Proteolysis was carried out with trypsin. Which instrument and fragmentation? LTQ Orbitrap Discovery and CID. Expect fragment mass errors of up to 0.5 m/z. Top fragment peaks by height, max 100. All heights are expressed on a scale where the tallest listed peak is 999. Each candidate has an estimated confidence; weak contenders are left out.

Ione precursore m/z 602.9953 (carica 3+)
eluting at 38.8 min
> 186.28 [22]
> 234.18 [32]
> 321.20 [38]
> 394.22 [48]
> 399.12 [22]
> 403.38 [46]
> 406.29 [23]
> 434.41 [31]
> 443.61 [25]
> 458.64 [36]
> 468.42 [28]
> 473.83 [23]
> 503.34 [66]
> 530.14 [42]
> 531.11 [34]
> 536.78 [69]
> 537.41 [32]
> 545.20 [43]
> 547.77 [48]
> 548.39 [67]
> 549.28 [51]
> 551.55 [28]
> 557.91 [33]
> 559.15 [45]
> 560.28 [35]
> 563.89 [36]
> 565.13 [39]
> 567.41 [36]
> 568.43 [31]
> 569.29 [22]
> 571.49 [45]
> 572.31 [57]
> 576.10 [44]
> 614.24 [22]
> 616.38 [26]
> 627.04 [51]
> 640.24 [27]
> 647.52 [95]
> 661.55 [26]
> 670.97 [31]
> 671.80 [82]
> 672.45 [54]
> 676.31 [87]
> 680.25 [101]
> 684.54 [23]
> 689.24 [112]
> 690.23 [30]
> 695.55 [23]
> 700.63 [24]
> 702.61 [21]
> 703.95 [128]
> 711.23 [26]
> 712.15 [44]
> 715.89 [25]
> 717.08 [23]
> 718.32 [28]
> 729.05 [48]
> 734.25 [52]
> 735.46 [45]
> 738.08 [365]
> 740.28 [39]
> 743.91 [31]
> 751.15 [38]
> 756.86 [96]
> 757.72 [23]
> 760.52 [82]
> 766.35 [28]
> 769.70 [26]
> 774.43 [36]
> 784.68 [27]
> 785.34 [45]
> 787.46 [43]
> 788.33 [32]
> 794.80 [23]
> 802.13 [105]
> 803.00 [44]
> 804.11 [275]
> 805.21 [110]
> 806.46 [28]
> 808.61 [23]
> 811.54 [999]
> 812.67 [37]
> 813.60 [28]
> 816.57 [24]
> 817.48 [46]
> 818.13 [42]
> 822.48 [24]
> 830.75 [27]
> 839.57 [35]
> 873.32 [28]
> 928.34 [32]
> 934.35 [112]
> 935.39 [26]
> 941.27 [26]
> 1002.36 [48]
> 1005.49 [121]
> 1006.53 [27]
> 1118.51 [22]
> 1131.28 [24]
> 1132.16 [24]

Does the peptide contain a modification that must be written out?
Yes (carbamidomethylation on the N-terminus).

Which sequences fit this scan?
[Carbamidomethyl]-KFDQLLAEEKNISSK, 85%

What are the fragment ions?
234.18 y2; 321.20 y3; 576.10 b4; 671.80 y12-NH3++ or y12-H2O++; 676.31 y6; 680.25 y12++; 689.24 b5; 690.23 b5 13C; 738.08 y13++; 802.13 b6 or y14-H2O++; 811.54 y14++; 873.32 b7; 934.35 y8; 935.39 y8 13C; 1002.36 b8; 1005.49 y9; 1006.53 y9 13C; 1118.51 y10

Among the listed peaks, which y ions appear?
y2, y3, y6, y8, y9, y10, y12, y13 and y14.

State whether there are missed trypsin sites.
Missed cleavages: 2; C-terminal to K1 and K10.

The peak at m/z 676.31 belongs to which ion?
Ion y6 is the peak at m/z 676.31: the last 6 residues (KNISSK), charge 1+.